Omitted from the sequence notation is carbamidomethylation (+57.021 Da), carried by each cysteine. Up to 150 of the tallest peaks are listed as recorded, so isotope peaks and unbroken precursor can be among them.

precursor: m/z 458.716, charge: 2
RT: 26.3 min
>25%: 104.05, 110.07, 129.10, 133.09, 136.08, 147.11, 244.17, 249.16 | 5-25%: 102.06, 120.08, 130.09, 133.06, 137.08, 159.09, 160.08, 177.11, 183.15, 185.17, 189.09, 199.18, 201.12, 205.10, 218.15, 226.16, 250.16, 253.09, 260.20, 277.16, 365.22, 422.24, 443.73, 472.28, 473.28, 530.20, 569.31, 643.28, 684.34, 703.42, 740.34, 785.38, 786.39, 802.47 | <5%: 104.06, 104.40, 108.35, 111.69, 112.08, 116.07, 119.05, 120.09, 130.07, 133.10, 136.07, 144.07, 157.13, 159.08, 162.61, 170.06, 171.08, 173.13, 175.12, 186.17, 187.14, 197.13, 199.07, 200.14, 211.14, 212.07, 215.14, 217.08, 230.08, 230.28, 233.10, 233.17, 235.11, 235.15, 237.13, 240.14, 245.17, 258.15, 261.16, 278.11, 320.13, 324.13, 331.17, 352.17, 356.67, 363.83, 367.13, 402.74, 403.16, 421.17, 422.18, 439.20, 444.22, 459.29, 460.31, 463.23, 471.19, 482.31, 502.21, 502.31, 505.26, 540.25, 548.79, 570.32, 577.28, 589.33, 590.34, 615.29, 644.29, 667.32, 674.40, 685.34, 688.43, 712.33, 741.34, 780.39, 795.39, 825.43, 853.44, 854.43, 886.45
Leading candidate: MTDFGFAK
Assignment confidence: confident, 99%
Not ruled out: none
Mods: none | Calculated mass: 915.4160 Da | Intensity explained: 30% | Bonds covered: 7 of 7 | Measured neutral mass: 915.417 Da | Residues the ladder does not order: none
Assignments: 147.11 y1 +K, 218.15 y2 +A, 365.22 y3 +F, 422.24 y4 +G, 569.31 y5 +F, 684.34 y6 +D, 785.38 y7 +T, 233.10 b2 +MT, 129.10 y1-18, 130.09 y1-17, 200.14 y2-18, 201.12 y2-17, 667.32 y6-17, 205.10 a2, 320.13 a3, 352.17 int(FGF), 421.17 int(TDFG), 104.05 immonium M, 120.08 immonium F, 570.32 y5 M+1, 685.34 y6 M+1, 786.39 y7 M+1

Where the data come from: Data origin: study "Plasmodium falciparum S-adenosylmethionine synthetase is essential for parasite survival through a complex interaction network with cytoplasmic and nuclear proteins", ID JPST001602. Digestion enzyme: trypsin. Fragmentation technique: HCD.